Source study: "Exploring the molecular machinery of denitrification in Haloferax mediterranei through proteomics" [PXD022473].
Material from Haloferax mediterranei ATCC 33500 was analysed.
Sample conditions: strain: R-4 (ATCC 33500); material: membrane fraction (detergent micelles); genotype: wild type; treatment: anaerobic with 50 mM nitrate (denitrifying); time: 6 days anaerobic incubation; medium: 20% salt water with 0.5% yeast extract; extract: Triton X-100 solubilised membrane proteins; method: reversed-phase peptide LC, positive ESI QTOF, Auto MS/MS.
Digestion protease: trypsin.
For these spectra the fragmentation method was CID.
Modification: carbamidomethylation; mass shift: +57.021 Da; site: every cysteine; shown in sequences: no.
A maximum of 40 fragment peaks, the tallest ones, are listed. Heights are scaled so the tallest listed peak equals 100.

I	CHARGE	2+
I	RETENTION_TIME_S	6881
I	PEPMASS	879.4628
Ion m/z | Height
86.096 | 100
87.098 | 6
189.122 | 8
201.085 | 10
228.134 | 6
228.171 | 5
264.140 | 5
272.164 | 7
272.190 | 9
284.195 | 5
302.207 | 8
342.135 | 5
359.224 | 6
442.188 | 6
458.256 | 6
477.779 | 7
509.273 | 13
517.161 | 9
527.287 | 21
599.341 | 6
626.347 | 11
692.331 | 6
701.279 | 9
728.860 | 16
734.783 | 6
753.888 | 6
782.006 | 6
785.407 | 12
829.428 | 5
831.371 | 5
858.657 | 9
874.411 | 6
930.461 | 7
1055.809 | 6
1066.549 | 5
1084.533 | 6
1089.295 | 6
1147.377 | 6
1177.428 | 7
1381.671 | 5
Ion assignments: y2 = 189.122; y3 = 302.207; y4 = 359.224; b2 = 201.085; b5 = 527.287; b6 = 626.347; b10 = 1084.533; y3-H2O = 284.195; b5-H2O = 509.273; b10-H2O = 1066.549; b13-H2O = 1381.671; internal-IN = 228.134; Imm-L/I = 86.096; Imm-L/I 13C = 87.098
First choice: EAINVVTDEIDSLGLLG, probability 0.90
Modified residues: none; Monoisotopic mass: 1756.9095 Da; Error: +0.9 ppm; Protein match: TATA-box-binding protein (tbp3, I3R6J6); Organism: Haloferax mediterranei; Measured neutral mass: 1756.911 Da; Stretches of unproven order: E1-A2, I3-V5, T7-I10, D11-L13, L16-G17